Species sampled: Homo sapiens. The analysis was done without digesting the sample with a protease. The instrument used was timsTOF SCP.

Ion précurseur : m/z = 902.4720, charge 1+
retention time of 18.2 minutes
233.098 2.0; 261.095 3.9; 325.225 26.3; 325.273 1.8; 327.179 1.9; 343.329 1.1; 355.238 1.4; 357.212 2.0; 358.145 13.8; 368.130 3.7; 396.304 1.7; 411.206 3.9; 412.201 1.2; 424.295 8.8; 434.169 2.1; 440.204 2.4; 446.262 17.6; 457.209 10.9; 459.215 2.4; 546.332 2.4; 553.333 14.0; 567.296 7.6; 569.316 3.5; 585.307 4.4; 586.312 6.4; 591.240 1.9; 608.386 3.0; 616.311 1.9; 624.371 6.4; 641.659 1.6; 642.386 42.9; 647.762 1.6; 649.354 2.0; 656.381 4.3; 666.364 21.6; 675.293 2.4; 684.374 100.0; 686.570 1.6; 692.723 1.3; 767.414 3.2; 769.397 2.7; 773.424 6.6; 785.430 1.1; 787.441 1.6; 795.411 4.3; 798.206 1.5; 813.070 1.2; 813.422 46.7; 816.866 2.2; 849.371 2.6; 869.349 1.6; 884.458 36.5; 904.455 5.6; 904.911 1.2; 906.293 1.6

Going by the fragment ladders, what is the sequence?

The precursor ion (m/z 902.4720, charge 1+) has a neutral mass of 901.465 Da.

y ladder, starting at 19.018 for water plus a proton, read from the C-terminus:
y(n) 446.262: +427.244 = a gap of unknown composition
y(n) 642.386: +196.124 = a mass that would fit P + V
y(n) 773.424: +131.038 = M
Mass difference, last y ion to MH+: 129.05 = E

b ions in order from the N-terminus, measured from a proton (1.007):
b2 261.095: +260.088 = a mass that would fit E + M
b3 358.145: +97.050 = P
b4 457.209: +99.064 = V
b5 585.307: +128.098 = K
b6 684.374: +99.067 = V
b7 813.422: +129.048 = E
The gap from the last b ion to the whole peptide (MH+, less water) is 71.04, which corresponds to A

The matching peptide is EMPVKVEA; 901.458 Da is its calculated mass.

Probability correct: 99%
Peak annotations: 684.374 [b(6)], 813.422 [b(7)], 642.386 [y(6)], 884.458 [precursor-18], 325.225 [internal PVK], 666.364 [b(6)-18], 446.262 [y(4)], 553.333 [internal PVKVE], 358.145 [b(3)], 457.209 [b(4)], 424.295 [internal PVKV], 567.296 [b(5)-18], 773.424 [y(7)], 624.371 [y(6)-18], 585.307 [b(5)], 656.381 [a(6)], 795.411 [b(7)-18], 261.095 [b(2)], 233.098 [a(2)], 357.212 [internal KVE], 785.430 [a(7)]